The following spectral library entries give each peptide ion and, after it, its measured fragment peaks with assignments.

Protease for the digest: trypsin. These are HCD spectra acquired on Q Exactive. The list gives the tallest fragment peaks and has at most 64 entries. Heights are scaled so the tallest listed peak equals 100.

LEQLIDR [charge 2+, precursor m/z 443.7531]
63.122 3
70.066 36
72.082 28
74.061 5
84.045 7 Imm-E-H2O
84.081 5
86.097 100 Imm-L/I
96.817 5
101.071 11 Imm-Q
102.055 3 Imm-E
105.066 5
110.072 6
115.087 4
120.081 4
127.087 3
129.102 31
136.075 5
143.118 11
147.113 4
155.082 4
157.097 6
157.134 5
171.113 8
173.129 4
175.119 20 y1
183.149 3
185.165 4
191.084 3
197.128 3
199.180 3
201.123 5
215.139 8 a2
216.098 7
226.119 3
243.135 3 b2
244.165 12
263.139 6
284.197 2
287.135 5
290.145 5 y2
302.140 21
304.162 4
313.686 3 y5-H2O²⁺
386.204 8 y3-NH3
386.704 12
393.203 3
403.231 4 y3
411.738 7
438.248 3
440.288 3
473.248 3
477.243 5
478.253 7
506.218 5
516.313 3 y4
546.287 4
547.290 4
584.354 3
585.803 3
603.272 34
644.374 7 y5
674.349 4
773.393 4
785.400 3
Confidence: 95%

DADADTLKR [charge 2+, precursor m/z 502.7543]
70.066 2
72.082 3
82.139 2
84.082 10 Imm-K-NH3
86.097 32 Imm-L/I
88.040 4 a1
96.817 14
99.056 3
101.108 2 Imm-K
108.385 2
129.102 26
130.086 11
141.066 4
143.118 9
147.113 53
149.351 2
159.076 92 a2
175.119 27 y1
186.086 2
187.071 68 b2
197.127 3 int. TL-H2O
212.103 2
215.139 15 int. TL
216.491 2
218.444 2
225.122 3
228.133 2
230.115 3
242.186 8 int. LK
243.134 69
243.152 2
258.146 2
260.197 79
271.176 3
302.098 45 b3
303.214 4 y2
304.159 2
338.207 3
352.208 36 y6²⁺
356.219 13
373.135 12 b4
373.283 11
400.717 4 y7-H2O²⁺
409.722 52 y7²⁺
416.299 3 y3
445.240 30 y8²⁺
450.232 9
450.884 2
484.313 100
484.382 3
488.158 2 b5
493.749 21 precursor-H2O²⁺
494.242 16 precursor-NH3²⁺
517.344 27 y4
632.370 43 y5
703.408 32 y6
705.285 14
706.279 3
777.355 2
800.426 2 y7-H2O
801.409 3 y7-NH3
818.437 48 y7
889.461 2
Confidence: 99%

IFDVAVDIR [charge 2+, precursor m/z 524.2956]
74.061 3
84.045 4
84.082 3
86.097 100 Imm-L/I
87.493 3
96.821 4
101.071 2
102.055 3
120.081 38 Imm-F
129.102 6
136.075 3
143.118 2 int. VA-CO
147.113 2
157.133 7
158.092 2 y1-NH3
159.076 2
171.112 2 int. VA
173.128 2
175.119 9 y1
183.149 2
185.128 7
187.071 2
187.107 3
199.181 3
201.123 5 int. DI-CO
203.103 2
213.086 2
229.119 2 int. DI
231.097 3
233.165 46 a2
235.108 3 int. FD-CO
258.146 2
261.159 13 b2
263.103 6 int. FD
286.138 3 int. DVA
288.203 45 y2
362.172 2 int. FDV
375.232 2
376.186 19 b3
386.205 2 y3-NH3
403.229 3 y3
447.261 2
459.754 3
472.287 4
502.297 8 y4
522.301 6
571.319 2
573.335 23 y5
585.371 2
635.387 6
644.339 1
672.404 16 y6
764.428 4
787.429 53 y7
865.474 7
934.497 14 y8
Confidence: 99%